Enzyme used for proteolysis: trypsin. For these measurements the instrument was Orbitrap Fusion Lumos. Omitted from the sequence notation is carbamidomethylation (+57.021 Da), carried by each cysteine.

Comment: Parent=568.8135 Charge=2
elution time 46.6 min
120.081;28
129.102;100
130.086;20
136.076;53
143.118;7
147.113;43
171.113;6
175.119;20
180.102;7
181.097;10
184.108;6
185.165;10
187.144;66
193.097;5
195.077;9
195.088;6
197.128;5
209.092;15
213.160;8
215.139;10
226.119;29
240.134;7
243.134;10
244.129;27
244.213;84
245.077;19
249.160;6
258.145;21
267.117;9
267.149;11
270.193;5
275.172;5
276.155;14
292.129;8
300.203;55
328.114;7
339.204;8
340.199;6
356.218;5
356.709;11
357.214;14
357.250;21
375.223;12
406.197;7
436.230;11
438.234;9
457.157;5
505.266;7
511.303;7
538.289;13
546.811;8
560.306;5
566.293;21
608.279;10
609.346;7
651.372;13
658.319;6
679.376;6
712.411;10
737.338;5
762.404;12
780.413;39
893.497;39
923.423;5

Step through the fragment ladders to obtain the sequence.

Precursor m/z 568.8135 at 2+ works out to 1135.612 Da neutral mass.

y-ion ladder, read starting at the C-terminus, from H2O plus a proton (19.018):
y1 147.113: +128.095 = K
y2 276.155: +129.042 = E
y3 375.223: +99.068 = V
y4 538.289: +163.066 = Y
y5 651.372: +113.083 = L/I
y6 780.413: +129.041 = E
y7 893.497: +113.084 = L/I
Gap from the last y ion to MH+: 243.12 = tentatively D + K, or R + S, order unknown

b-ion series, N-terminus onward, starting at 1.007 (a proton):
b2 244.129: +243.122 = tentatively D + K, or R + S, order unknown
b3 357.214: +113.085 = L/I
b(n) 762.404: +405.190 = a gap, left open
Spacing between the final b ion and MH+ minus water: 356.21 = a gap, left open

Together the steps give [gap 243.122]LELYVEK, with each open stretch written as its mass. L is written for L/I.

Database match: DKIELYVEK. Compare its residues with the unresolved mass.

DK weighs 243.122, for the gap of 243.122.
Calculated mass 1135.612 Da; observed 1135.612 Da.

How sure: near certain
Labelled peaks: y1-H2O 129.102, y1-NH3 130.086, imm Y 136.076, y1 147.113, b2-H2O 226.119, b2 244.129, y2-H2O 258.145, y2 276.155, b3-H2O 339.204, internal IEL 356.218, b3 357.214, y3 375.223, internal ELY 406.197, internal ELYV 505.266, y8++ 511.303, y4 538.289, p-NH3++ 560.306, y5 651.372, b6 762.404, y6 780.413, y7 893.497